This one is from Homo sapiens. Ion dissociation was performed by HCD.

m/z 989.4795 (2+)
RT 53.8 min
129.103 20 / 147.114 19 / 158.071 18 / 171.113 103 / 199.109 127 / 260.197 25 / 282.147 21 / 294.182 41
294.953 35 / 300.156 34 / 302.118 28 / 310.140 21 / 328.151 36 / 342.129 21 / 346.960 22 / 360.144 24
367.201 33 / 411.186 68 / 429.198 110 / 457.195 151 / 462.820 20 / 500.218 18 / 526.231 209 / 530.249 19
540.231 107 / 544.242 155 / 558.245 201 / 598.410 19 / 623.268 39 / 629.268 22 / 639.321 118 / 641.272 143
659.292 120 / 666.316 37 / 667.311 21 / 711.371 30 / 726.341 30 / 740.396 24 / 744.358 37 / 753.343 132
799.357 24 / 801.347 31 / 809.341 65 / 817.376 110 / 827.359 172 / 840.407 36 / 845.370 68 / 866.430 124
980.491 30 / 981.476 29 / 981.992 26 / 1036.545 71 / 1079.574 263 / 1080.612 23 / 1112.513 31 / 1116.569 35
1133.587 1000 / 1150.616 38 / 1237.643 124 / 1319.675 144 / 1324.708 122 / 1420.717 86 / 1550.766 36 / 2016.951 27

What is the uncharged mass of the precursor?
1976.944 Da, the result of (m/z minus 1.00728) times 2.

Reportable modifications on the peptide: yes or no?
No modification to report.

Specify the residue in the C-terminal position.
Lysine, symbol K.

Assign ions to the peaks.
1133.59: y10
558.25: b5
827.36: b7-H2O
457.20: int PTEE
1319.68: y11
641.27: b6-H2O
753.34: y6
199.11: b2
866.43: y7
659.29: b6
429.20: b4
817.38: a7
540.23: b5-H2O
171.11: a2
1420.72: y12
1036.55: y9
845.37: b7
411.19: b4-H2O
294.18: y2
666.32: y5
328.15: int PTE
1116.57: y10-NH3
300.16: b3
360.14: int TEE
282.15: b3-H2O
310.14: int PTE-H2O
342.13: int TEE-H2O
129.10: y1-H2O
530.25: a5
147.11: y1

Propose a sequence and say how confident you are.
TPTEETWPGILSNEEFK 0.99

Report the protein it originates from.
Cyclin-dependent kinase 16 (CDK16, Q00536), residues 380 to 396.

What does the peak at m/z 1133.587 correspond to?
m/z 1133.587 is y10: the last 10 residues (PGILSNEEFK), charge 1+.